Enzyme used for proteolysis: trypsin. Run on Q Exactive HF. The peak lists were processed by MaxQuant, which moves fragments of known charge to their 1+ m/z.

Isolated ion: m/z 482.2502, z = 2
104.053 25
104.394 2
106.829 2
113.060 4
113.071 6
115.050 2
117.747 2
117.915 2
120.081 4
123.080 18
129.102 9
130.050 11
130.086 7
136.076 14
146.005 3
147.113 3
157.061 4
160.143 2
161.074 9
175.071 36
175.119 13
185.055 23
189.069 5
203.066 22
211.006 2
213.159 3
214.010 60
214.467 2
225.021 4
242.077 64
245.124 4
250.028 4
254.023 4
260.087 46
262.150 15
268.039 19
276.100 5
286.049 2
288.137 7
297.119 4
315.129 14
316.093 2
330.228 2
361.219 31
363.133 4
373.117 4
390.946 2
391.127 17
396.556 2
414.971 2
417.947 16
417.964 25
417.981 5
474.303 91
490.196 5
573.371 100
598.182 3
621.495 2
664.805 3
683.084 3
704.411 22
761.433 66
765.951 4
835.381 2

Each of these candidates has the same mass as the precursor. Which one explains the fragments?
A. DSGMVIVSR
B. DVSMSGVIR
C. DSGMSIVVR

The answer is DSGMVIVSR, option A.

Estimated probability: 99%
Fragment matches:
104.053  M immonium
161.074  int GM-CO
175.071  a2
175.119  y1
185.055  b2-H2O
189.069  int GM
203.066  b2
213.159  int VI
242.077  b3-H2O
245.124  y2-NH3
260.087  b3
262.150  y2
276.100  int SGM
288.137  int GMV
361.219  y3
363.133  a4
373.117  b4-H2O
391.127  b4
474.303  y4
490.196  b5
573.371  y5
704.411  y6
761.433  y7